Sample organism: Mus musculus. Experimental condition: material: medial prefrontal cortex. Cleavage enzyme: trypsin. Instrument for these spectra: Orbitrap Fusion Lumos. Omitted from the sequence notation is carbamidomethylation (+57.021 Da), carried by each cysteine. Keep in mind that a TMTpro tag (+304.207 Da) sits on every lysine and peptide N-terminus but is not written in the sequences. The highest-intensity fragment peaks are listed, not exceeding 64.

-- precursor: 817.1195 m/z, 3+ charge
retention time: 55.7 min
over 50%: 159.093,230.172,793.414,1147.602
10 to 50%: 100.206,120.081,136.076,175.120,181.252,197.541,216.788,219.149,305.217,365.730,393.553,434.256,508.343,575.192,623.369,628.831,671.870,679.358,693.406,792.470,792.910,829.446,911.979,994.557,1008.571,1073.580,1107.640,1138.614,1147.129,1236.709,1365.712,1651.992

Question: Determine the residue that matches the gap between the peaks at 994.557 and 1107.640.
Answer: Observed 113.083, residue mass 113.084, matched to leucine or isoleucine (L/I).

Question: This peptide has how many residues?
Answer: 15 residues long.

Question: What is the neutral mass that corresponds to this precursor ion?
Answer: The m/z less the proton mass (1.00728), all multiplied by 3, is 2448.337 Da.

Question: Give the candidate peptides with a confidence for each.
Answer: {"EMSKEELMAVLELYR": 0.99}

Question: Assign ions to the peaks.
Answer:
* 136.08 = Y immonium
* 175.12 = y1
* 305.22 = tag ion
* 434.26 = b1
* 671.87 = b6 2+
* 693.41 = y5
* 792.47 = y6
* 829.45 = b9 2+
* 994.56 = y8
* 1008.57 = y14 2+
* 1107.64 = y9
* 1365.71 = y11